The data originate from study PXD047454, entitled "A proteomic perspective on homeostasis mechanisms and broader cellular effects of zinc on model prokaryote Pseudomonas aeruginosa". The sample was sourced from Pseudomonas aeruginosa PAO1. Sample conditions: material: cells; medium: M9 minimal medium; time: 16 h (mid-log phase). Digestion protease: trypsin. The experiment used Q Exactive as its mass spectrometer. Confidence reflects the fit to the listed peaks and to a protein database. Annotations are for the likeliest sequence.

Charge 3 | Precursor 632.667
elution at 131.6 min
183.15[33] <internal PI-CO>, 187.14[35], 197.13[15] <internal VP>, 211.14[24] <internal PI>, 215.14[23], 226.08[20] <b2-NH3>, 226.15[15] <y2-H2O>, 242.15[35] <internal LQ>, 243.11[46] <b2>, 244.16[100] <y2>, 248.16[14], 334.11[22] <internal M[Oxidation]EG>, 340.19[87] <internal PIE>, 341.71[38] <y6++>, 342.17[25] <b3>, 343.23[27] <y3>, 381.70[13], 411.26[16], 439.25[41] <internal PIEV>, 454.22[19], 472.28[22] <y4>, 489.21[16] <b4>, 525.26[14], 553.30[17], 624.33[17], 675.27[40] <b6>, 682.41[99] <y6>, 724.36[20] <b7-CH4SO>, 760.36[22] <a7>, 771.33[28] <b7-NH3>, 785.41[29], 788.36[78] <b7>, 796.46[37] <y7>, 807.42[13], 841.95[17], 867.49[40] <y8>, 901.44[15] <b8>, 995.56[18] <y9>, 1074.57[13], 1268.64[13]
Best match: NQVM[Oxidation]EGLLQANPIEVPK (prob. 0.99)
Modifications: oxidation on M4; Theoretical neutral mass: 1894.9822 Da; Cleavages seen: 12 of 16; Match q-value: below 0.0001; Protein: Trigger factor (tig, Q9I2U2); Residues: 288-304; Taxon: Pseudomonas aeruginosa; Neutral mass: 1894.979 Da; Order taken from the database: N1-Q2, E5-G6, P12-I13, P16-K17